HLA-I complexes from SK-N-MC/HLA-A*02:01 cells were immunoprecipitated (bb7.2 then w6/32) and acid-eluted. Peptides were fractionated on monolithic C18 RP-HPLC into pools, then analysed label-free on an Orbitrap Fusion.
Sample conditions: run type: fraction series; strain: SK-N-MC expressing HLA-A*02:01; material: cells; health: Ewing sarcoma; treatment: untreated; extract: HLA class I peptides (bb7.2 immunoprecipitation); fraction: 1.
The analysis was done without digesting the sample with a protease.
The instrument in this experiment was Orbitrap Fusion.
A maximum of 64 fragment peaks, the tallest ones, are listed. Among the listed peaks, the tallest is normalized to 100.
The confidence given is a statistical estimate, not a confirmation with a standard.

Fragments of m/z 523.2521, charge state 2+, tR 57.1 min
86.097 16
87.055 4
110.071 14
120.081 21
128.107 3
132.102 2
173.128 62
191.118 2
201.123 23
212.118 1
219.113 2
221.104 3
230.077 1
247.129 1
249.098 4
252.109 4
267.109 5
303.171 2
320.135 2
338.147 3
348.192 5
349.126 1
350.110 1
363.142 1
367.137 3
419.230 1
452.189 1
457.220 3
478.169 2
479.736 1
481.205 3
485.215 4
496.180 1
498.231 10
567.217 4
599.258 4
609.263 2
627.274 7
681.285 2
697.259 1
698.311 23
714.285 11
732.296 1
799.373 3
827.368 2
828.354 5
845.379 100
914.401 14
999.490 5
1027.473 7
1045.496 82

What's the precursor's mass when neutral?
1044.490 Da. Working: subtract the proton mass 1.00728 from the m/z, then multiply by 2.

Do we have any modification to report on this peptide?
Modifications to report: none.

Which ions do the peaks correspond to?
Imm-L/I: 86.097
Imm-N: 87.055
Imm-H: 110.071
Imm-F: 120.081
y1: 132.102
a2: 173.128
int(FA-CO): 191.118
b2: 201.123
int(FA): 219.113
int(ND): 230.077
y2: 247.129
int(EH-H2O): 249.098
int(HN): 252.109
int(EH): 267.109
int(AEH-H2O): 320.135
int(AEH): 338.147
b3: 348.192
int(HND): 367.137
b4: 419.230
int(AEHN): 452.189
y8(2+): 479.736
y4-NH3: 481.205
int(FAEH): 485.215
int(EHND): 496.180
y4: 498.231
y5-H2O: 609.263
y5: 627.274
y6-NH3: 681.285
y6: 698.311
b7: 799.373
y7-H2O: 827.368
y7-NH3: 828.354
y7: 845.379
b8: 914.401
parent: 1045.496

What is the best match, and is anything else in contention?
SLFAEHNDL
Conf.: 0.99
Next best: none

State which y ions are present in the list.
y1, y2, y4, y5, y6, y7 and y8.

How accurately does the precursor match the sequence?
+1.9 ppm, based on a calculated m/z of 523.2511.

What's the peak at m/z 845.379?
The ion observed at m/z 845.379 is y7. It represents the last 7 residues (FAEHNDL), charge 1+.

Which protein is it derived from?
Eukaryotic translation initiation factor 2 subunit 3B (EIF2S3B, Q2VIR3), residues 320 to 328 (not unique: other genes encoding it, 1).